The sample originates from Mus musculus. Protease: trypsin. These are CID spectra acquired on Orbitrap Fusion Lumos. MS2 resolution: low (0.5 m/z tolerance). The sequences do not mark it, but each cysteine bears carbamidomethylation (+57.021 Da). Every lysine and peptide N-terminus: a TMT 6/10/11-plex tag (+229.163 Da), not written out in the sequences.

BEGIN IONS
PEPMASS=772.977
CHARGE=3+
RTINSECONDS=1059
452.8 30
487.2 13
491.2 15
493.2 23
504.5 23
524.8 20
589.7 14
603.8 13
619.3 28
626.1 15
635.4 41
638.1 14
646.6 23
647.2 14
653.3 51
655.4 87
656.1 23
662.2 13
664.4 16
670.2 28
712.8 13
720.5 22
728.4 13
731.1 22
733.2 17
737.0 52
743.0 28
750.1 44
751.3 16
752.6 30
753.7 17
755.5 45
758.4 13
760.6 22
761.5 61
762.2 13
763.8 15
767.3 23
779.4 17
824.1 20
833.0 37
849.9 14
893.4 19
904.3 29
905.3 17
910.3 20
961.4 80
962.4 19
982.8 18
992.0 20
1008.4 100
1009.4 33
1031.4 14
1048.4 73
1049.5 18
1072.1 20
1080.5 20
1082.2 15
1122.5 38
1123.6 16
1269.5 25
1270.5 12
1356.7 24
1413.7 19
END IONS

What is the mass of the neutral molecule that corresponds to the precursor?
Multiplying (m/z − 1.00728) by 3 gives a neutral mass of 2315.909 Da.

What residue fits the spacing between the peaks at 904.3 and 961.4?
The interval measures 57.1 and matches glycine (G), residue mass 57.0.

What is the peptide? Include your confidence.
TCQCNDNFSGHNCGTCR
Probability correct: 99%

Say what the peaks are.
- 452.8: y(7) 2+
- 491.2: b(2)
- 493.2: y(4)
- 524.8: y(9) 2+
- 619.3: b(3)
- 635.4: b(8) 2+
- 653.3: y(5)
- 655.4: y(11) 2+
- 712.8: y(12) 2+
- 779.4: b(4)
- 833.0: b(12) 2+
- 849.9: y(14) 2+
- 893.4: b(5)
- 904.3: y(7)
- 905.3: y(7) isotope
- 961.4: y(8)
- 962.4: y(8) isotope
- 992.0: b(15) 2+
- 1008.4: b(6)
- 1009.4: b(6) isotope
- 1048.4: y(9)
- 1049.5: y(9) isotope
- 1072.1: b(16) 2+
- 1122.5: b(7)
- 1123.6: b(7) isotope
- 1269.5: b(8)
- 1270.5: b(8) isotope
- 1356.7: b(9)
- 1413.7: b(10)

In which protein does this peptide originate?
5,6-dihydroxyindole-2-carboxylic acid oxidase (Tyrp1, P07147), residues 98 to 114.

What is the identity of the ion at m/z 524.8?
m/z 524.8 is y(9) 2+: the last 9 residues (SGHNCGTCR), charge 2+.

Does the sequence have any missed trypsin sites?
It has none.

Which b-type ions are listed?
b2, b3, b4, b5, b6, b7, b8, b9, b10, b12, b15 and b16.